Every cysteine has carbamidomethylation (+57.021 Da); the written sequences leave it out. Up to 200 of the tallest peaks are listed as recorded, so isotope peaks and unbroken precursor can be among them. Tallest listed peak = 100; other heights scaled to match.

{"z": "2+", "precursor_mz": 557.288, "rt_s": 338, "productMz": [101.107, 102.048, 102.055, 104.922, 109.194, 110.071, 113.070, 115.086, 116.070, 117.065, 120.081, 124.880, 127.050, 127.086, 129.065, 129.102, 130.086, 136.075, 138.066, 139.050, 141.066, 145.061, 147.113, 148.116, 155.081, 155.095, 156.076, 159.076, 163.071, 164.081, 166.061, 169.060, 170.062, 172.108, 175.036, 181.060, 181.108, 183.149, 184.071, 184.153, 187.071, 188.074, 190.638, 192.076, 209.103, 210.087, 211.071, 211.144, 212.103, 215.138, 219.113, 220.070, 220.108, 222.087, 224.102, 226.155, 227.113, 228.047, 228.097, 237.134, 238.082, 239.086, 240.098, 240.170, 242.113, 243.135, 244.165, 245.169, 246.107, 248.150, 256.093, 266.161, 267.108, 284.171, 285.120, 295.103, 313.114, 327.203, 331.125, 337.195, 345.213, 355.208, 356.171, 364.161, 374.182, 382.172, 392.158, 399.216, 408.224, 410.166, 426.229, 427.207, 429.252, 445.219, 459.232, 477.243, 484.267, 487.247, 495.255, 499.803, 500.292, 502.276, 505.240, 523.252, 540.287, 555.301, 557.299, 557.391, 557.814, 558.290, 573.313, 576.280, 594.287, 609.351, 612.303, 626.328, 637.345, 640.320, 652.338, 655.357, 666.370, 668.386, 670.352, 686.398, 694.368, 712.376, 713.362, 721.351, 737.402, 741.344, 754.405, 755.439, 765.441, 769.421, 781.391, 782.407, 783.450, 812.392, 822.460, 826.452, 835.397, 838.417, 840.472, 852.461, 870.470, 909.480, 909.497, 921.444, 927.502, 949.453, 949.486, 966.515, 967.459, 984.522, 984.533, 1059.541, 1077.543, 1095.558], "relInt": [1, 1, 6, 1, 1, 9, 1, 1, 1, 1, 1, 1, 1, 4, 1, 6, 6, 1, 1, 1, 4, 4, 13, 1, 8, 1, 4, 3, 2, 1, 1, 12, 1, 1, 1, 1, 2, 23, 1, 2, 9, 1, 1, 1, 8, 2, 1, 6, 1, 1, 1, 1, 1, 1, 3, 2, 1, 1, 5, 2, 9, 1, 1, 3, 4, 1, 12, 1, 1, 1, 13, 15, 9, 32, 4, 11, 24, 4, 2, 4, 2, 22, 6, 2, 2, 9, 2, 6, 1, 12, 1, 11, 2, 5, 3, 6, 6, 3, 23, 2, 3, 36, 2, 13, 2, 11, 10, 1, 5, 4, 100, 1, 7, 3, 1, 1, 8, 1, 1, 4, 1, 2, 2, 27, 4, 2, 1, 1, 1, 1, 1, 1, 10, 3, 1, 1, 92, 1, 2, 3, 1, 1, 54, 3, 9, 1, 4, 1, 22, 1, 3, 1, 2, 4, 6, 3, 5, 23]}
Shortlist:
- EGSGPIAFAHK (prob. 0.99)
Modified residues: none
Chemical formula: C50H76N14O15
Theoretical neutral mass: 1112.5615 Da
Explained intensity: 68%
Bond coverage: 10 of 10
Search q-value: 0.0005
Order not fixed by the main ion series: none
Peak annotations: Imm-K = 101.107 | a1 = 102.055 | Imm-H = 110.071 | int. GS-CO = 117.065 | Imm-F = 120.081 | int. GS-H2O = 127.050 | int. GP-CO = 127.086 | y1-H2O = 129.102 | y1-NH3 = 130.086 | int. GS = 145.061 | y1 = 147.113 | y1 iso1 = 148.116 | int. GP = 155.081 | a2 = 159.076 | b2-H2O = 169.060 | b2-H2O iso1 = 170.062 | int. AH-CO = 181.108 | int. PI-CO = 183.149 | int. PI-CO iso1 = 184.153 | b2 = 187.071 | b2 iso1 = 188.074 | int. AH = 209.103 | int. PI = 211.144 | int. AF = 219.113 | int. SGP-H2O = 224.102 | int. SGP = 242.113 | a3 = 246.107 | b3-H2O = 256.093 | y2-H2O = 266.161 | y2 = 284.171 | b4-H2O = 313.114 | b4 = 331.125 | y3-H2O = 337.195 | y3 = 355.208 | int. FAH = 356.171 | b5-H2O = 410.166 | int. AFAH = 427.207 | int. PIAF = 429.252 | y4-H2O = 484.267 | y4 = 502.276 | b6-H2O = 523.252 | y5 = 573.313 | b7-H2O = 594.287 | b7 = 612.303 | int. PIAFAH = 637.345 | y6 = 686.398 | y7 = 783.450 | b9-H2O = 812.392 | y8 = 840.472 | y9-H2O = 909.497 | y9 = 927.502 | b10-H2O = 949.453 | y10-H2O = 966.515 | b10 = 967.459 | y10 = 984.522

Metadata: Proteins were proteolysed with trypsin. The instrument used was Orbitrap Fusion Lumos.